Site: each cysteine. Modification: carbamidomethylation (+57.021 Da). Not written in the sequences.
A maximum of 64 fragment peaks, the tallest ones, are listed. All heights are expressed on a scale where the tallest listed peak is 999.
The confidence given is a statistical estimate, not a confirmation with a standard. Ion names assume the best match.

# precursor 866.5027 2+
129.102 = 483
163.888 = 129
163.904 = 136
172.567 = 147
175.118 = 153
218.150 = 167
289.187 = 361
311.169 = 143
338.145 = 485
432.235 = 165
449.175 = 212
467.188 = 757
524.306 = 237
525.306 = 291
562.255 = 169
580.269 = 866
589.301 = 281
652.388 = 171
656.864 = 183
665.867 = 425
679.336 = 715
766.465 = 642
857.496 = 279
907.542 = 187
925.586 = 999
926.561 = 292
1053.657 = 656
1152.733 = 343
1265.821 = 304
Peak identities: 218.150 = y2+, 289.187 = y3+, 925.586 = y9+, 1053.657 = y10+, 1152.733 = y11+, 1265.821 = y12+, 766.465 = y14++, 338.145 = b3+, 467.188 = b4+, 580.269 = b5+, 679.336 = b6+, 665.867 = b12++, 129.102 = y1-H2O+, 449.175 = b4-H2O+, 562.255 = b5-H2O+, 656.864 = b12-H2O++, 857.496 = prec-H2O++, 524.306 = internal-PILEA
Peptide: EAHELVKPILEAIAAK
Probability: 99%
Lower-ranked matches: -
Precursor mass error: -1.3 ppm | Intensity explained: 80% | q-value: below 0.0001

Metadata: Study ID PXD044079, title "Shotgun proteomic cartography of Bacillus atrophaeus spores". Organism of origin: Bacillus atrophaeus ATCC 9372. The enzyme used for digestion was trypsin. Spectra from Q Exactive HF.